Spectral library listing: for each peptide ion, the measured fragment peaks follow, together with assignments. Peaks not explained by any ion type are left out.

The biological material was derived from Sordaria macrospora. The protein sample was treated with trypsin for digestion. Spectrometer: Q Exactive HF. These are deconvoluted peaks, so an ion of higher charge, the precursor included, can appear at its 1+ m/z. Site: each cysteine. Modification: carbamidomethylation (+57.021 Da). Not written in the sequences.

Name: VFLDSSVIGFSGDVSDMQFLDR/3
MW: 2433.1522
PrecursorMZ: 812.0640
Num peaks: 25
175.119 85 y1
177.102 22 internal GF-CO
185.166 7 internal VI-CO
187.108 18 internal SV
203.066 5 internal DS
205.098 7 internal GF
213.161 5 internal VI
219.149 56 a2
229.119 9 internal LD
235.108 5 internal FS
247.144 46 b2
260.088 34 internal SGD
273.119 6 y2-NH3
290.147 38 y2
292.129 7 internal GFS
376.186 9 internal FLD
403.227 18 y3
550.300 43 y4
631.316 8 b6-H2O
678.357 32 y5
809.400 42 y6
861.464 6 b8
924.423 37 y7
994.443 7 y8-NH3
1011.457 100 y8
Est. probability: 90%

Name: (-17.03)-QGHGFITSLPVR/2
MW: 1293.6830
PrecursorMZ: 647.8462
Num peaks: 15
110.072 92 immonium H
120.081 87 immonium F
175.120 97 y1
201.123 32 internal SL
278.125 40 a3
306.120 100 b3
335.146 22 a4
363.141 77 b4
371.242 39 y3
482.216 40 a5
510.214 38 b5
623.296 21 b6
672.404 95 y6
785.491 50 y7
989.573 75 y9
Est. probability: 99%

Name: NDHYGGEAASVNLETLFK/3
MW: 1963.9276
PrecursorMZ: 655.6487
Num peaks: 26
136.076 28 immonium Y
147.113 64 y1
159.078 15 internal AS
159.113 96 internal SV-CO
169.097 23 internal SV-H2O
187.108 18 internal SV
187.144 29 internal TL-CO
200.139 22 internal NL-CO
215.140 18 internal TL
228.135 27 internal NL
294.182 91 y2
349.124 19 b3-H2O
367.137 27 b3
407.268 30 y3
508.314 65 y4
530.194 13 b4
637.358 54 y5
750.440 32 y6
773.284 61 b7
826.300 15 b8-H2O
844.319 57 b8
864.480 100 y7
963.535 16 y8
984.381 51 b10-H2O
1033.566 18 y9-NH3
1050.574 25 y9
Est. probability: 99%

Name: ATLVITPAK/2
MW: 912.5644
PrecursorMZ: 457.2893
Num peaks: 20
70.066 26 immonium P
72.082 15 immonium V
74.061 6 immonium T
84.082 7 immonium K-NH3
86.097 100 immonium L/I
129.103 32 y1-H2O
130.087 5 y1-NH3
145.097 20 a2
147.113 8 y1
173.092 13 b2
185.166 22 internal LV-CO
187.144 16 internal TL-CO
197.127 4 internal TL-H2O
213.160 7 internal LV
215.139 4 internal TL
268.165 18 b3-H2O
315.203 45 y3
416.251 4 y4
529.335 6 y5
628.405 12 y6
Est. probability: 99%